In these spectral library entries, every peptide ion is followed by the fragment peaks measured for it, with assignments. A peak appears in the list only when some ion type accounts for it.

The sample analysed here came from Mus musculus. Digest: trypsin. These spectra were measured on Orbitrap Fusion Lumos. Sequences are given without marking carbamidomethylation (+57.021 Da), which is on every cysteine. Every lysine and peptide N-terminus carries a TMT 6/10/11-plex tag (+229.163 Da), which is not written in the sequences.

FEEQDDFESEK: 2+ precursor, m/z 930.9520
- 120.081 / 61 imm(F)
- 230.170 / 999 cleaved tag
- 277.119 / 34 internal FE
- 349.244 / 160 a1
- 376.276 / 213 y1
- 377.239 / 190 b1
- 478.287 / 66 a2
- 505.319 / 72 y2
- 506.283 / 196 b2
- 592.351 / 169 y3
- 607.329 / 102 a3
- 635.325 / 136 b3
- 721.397 / 63 y4
- 735.389 / 52 a4
- 763.385 / 35 b4
- 868.462 / 148 y5
- 878.411 / 129 b5
- 983.493 / 55 y6
- 993.438 / 331 b6
- 1098.513 / 34 y7
- 1140.505 / 51 b7
- 1269.550 / 71 b8
- 1484.661 / 41 y10
Est. probability: 99%

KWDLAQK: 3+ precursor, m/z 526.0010
- 230.171 / 995 cleaved tag
- 294.218 / 83 b1++
- 376.277 / 454 y1
- 444.772 / 999 b3++
- 501.315 / 94 b4++
- 504.336 / 213 y2
- 536.833 / 113 b5++
- 575.372 / 202 y3
- 688.457 / 301 y4
- 803.484 / 97 y5
- 888.536 / 169 b3
- 989.563 / 119 y6
Est. probability: 99%

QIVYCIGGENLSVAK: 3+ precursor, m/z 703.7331
- 133.043 / 215 imm(C(cam))
- 136.076 / 405 imm(Y)
- 187.072 / 82 internal GE
- 200.140 / 70 internal NL-CO
- 226.083 / 79 internal EN-H2O
- 228.135 / 86 internal NL
- 230.171 / 689 cleaved tag
- 244.093 / 142 internal EN
- 330.235 / 73 a1
- 358.229 / 422 b1
- 376.277 / 672 y1
- 443.319 / 85 a2
- 447.314 / 999 y2
- 471.314 / 650 b2
- 542.387 / 73 a3
- 546.382 / 463 y3
- 570.382 / 985 b3
- 633.414 / 741 y4
- 705.451 / 84 a4
- 733.446 / 683 b4
- 746.498 / 127 y5
- 860.542 / 64 y6
- 865.481 / 228 a5
- 893.476 / 640 b5
- 1006.560 / 165 b6
- 1063.581 / 112 b7
- 1120.603 / 85 b8
- 1249.649 / 86 b9
Est. probability: 99%